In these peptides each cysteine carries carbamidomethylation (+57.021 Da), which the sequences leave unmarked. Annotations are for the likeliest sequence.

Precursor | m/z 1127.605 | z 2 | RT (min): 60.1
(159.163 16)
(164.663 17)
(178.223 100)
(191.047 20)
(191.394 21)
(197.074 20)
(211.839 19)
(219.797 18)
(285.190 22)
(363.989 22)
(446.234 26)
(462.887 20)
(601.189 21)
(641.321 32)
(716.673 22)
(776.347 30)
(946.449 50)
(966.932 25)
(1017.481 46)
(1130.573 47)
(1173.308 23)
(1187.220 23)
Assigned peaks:
| m/z | ion |
|---|---|
| 446.234 | y5 |
| 776.347 | y8 |
| 946.449 | y10 |
| 1017.481 | y11 |
| 1130.573 | y12 |
| 641.321 | b7 |
| 285.190 | a3 |
Suggested sequence: LAQAGAELGLTVIAGINESAGNGK
Est. probability: 0.90
PTMs: none
Intensity explained: 40%
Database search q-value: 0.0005
Protein match: Nitrilase/cyanide hydratase and apolipoprotein N-acyltransferase (MSMEG_3347, A0QXL6)
Order not shown by the fragments: L1-E7, L8-V12, G15-I16, N17-S19, A20-K24

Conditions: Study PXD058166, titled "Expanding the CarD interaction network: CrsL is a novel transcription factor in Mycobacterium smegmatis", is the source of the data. The sample originates from Mycolicibacterium smegmatis. Recorded for this sample: material: cells; genotype: CarD-FLAG; treatment: anhydrotetracycline induction; dose: 1 ng/mL anhydrotetracycline; time: stationary phase (24 h); medium: Middlebrook 7H9 with 0.2% glycerol and 0.05% Tween 80; extract: anti-FLAG immunoprecipitation eluate. The enzyme used for digestion was trypsin. Peptides were fragmented with HCD and the spectra were recorded on Orbitrap Fusion Lumos.